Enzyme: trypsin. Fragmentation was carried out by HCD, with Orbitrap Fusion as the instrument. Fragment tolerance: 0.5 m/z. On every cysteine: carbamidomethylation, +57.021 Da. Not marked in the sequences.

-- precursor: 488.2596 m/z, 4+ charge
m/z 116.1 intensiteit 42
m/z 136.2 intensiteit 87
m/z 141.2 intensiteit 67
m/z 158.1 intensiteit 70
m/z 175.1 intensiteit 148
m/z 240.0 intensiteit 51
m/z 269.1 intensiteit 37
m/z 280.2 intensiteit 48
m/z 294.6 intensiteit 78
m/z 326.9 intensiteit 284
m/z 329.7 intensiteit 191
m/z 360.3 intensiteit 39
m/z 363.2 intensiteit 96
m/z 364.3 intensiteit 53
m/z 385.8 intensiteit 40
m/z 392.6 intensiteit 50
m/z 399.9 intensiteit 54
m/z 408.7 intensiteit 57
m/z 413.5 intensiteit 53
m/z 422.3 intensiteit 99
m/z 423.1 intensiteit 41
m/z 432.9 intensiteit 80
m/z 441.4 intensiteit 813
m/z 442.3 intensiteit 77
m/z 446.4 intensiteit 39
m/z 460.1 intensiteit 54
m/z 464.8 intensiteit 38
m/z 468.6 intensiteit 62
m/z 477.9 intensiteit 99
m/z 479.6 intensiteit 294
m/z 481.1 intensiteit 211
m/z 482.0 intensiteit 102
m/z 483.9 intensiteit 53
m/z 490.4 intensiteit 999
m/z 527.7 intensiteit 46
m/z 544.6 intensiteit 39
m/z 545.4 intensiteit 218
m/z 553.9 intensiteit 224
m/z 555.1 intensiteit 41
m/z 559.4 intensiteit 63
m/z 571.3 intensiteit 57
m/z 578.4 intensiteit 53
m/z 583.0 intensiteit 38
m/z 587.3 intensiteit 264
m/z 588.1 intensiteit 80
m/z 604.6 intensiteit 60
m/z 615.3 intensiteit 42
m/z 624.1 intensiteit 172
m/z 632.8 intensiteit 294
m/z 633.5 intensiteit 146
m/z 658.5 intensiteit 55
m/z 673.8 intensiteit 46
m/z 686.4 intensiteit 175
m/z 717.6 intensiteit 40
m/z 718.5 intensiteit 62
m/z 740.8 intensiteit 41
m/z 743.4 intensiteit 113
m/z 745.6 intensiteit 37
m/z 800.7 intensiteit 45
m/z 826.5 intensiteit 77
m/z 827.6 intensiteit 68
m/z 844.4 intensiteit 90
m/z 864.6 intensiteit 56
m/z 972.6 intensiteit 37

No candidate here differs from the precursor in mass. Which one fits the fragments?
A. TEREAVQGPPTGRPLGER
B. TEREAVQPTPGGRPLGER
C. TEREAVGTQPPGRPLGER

The answer is C. Looking at matched b and y ions, we get 12 for A, 12 for B and 19 for C.

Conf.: confident, 99%
Annotated peaks: 441.4 (y8++), 632.8 (y12++), 326.9 (y9+++), 587.3 (b5+), 553.9 (y10++), 686.4 (b6+), 175.1 (y1+), 743.4 (b7+), 422.3 (y12+++), 477.9 (b9-H2O++), 844.4 (b8+), 588.1 (b5+ M+1), 158.1 (y1-NH3+), 571.3 (y5+), 972.6 (b9+)